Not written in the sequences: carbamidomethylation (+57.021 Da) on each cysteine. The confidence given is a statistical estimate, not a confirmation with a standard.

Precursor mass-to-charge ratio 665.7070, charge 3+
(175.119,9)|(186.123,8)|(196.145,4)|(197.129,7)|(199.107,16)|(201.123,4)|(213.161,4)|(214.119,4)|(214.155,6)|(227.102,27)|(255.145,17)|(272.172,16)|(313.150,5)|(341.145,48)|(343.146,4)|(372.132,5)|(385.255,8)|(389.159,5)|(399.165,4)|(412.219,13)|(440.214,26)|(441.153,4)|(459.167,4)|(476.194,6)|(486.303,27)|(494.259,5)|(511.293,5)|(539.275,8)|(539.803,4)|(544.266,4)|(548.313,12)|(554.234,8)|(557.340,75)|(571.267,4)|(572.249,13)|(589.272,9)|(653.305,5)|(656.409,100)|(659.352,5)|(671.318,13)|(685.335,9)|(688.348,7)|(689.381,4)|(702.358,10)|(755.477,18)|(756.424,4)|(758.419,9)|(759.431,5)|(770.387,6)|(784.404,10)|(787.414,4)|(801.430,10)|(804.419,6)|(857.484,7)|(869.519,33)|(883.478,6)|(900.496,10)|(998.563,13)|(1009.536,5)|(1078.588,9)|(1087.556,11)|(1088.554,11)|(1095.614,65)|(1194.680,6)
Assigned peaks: {"y1 +R": 175.119, "y2 +P": 272.172, "y3 +L": 385.255, "y4 +T": 486.303, "y5 +A": 557.340, "y6 +V": 656.409, "y7 +V": 755.477, "y8 +N": 869.519, "y9 +E": 998.563, "y10 +P": 1095.614, "y10^2+": 548.313, "y11 +V": 1194.680, "b2 +IS": 201.123, "b5 +CGK[+43.0058]": 589.272, "b6 +L": 702.358, "b7 +V": 801.430, "b8 +V": 900.496, "y2-17": 255.145, "y10-17": 1078.588, "y10-17^2+": 539.803, "b3-18": 343.146, "b5-18": 571.267, "b5-17": 572.249, "b6-17": 685.335, "b7-17": 784.404, "b8-17": 883.478, "internal NV-28": 186.123, "internal VP": 197.129, "internal PE-28": 199.107, "internal LV": 213.161, "internal NV": 214.119, "internal PE": 227.102, "internal PEN": 341.145, "internal CGK[+43.0058]": 389.159, "internal VPEN": 440.214, "internal SCGK[+43.0058]": 476.194}
Suggested sequence: ISCGK[+43.0058]LVVPENVVATLPR
Posterior probability: 90%
Chemical formula: C87H151N25O26S; Theoretical neutral mass: 1994.0983 Da; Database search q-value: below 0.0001; From protein: Sushi, von Willebrand factor type A, EGF and pentraxin domain-containing protein 1 (DPMN_082738, A0A9D3Y9T2); Protein positions: 2784-2801; Protein's organism: Dreissena polymorpha

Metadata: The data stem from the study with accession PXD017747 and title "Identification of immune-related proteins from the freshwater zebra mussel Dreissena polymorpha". The specimen is from Dreissena polymorpha. Digest: trypsin. The instrument used was Q Exactive HF.